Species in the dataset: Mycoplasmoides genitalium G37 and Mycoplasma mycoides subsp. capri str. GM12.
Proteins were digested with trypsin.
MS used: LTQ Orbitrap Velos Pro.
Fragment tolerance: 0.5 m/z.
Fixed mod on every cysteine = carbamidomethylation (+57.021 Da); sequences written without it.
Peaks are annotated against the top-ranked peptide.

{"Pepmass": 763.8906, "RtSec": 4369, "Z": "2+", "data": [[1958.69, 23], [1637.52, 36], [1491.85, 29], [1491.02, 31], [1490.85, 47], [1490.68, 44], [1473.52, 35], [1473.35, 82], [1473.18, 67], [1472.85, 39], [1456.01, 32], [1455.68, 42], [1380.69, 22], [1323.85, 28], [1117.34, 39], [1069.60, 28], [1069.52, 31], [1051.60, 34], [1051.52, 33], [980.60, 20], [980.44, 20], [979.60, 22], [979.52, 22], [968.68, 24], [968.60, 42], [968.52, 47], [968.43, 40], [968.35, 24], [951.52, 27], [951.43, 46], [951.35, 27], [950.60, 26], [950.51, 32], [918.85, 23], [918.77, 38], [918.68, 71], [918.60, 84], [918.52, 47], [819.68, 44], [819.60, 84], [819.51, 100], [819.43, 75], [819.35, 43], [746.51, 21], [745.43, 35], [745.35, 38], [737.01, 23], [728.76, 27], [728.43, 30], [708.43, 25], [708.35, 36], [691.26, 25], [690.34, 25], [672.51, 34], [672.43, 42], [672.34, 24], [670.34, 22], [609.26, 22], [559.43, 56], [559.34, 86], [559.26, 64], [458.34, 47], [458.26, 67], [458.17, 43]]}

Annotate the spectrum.
y7 at 819.51 | y5 at 559.34 | y8 at 918.60 | y4 at 458.26 | b8 at 968.52 | y6 at 672.43 | b6 at 708.35 | b9-H2O at 1051.52 | b9 at 1069.52 | b8-H2O at 950.60 | b6-NH3 at 691.26 | b6-H2O at 690.34 | b12 at 1380.69 | b5 at 609.26

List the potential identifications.
YDNSEVFITPTIK
Assignment confidence: 0.99
Also possible: none close

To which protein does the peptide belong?
Putative N-acetylmannosamine-6-phosphate 2-epimerase (nanE, Q6MT55, Mycoplasma mycoides), residues 71 to 83.

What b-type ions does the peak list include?
b5, b6, b8, b9 and b12.

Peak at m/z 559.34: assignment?
The peak at m/z 559.34 is assigned to y5, which represents the last 5 residues (TPTIK), charge 1+.

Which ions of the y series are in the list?
y4, y5, y6, y7 and y8.